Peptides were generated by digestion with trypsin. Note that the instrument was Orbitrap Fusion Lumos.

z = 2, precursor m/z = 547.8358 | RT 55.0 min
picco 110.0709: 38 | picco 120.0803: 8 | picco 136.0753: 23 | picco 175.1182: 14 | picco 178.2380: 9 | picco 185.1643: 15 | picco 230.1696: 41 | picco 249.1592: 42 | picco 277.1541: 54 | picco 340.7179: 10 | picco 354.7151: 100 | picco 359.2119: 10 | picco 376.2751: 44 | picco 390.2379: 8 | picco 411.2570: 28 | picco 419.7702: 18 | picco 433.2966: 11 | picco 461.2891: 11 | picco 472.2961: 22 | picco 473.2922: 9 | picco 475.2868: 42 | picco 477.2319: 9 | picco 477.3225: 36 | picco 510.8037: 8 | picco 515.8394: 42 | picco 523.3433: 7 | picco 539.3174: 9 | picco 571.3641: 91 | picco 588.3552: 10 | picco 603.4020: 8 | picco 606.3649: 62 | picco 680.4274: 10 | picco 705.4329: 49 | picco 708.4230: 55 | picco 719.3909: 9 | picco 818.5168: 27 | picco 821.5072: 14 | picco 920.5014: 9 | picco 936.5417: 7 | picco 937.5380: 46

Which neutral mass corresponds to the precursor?
Result 1093.657 Da; calc: (m/z − 1.00728) × 2.

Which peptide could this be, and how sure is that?
LYLVETK[TMT6plex]
How sure: confident

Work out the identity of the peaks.
| m/z | ion |
|---|---|
| 136.0753 | Imm-Y |
| 230.1696 | tag ion |
| 249.1592 | a2 |
| 277.1541 | b2 |
| 376.2751 | y1 |
| 390.2379 | b3 |
| 477.3225 | y2 |
| 539.3174 | parent-NH3^2 |
| 588.3552 | y3-H2O |
| 606.3649 | y3 |
| 705.4329 | y4 |
| 719.3909 | b6 |
| 818.5168 | y5 |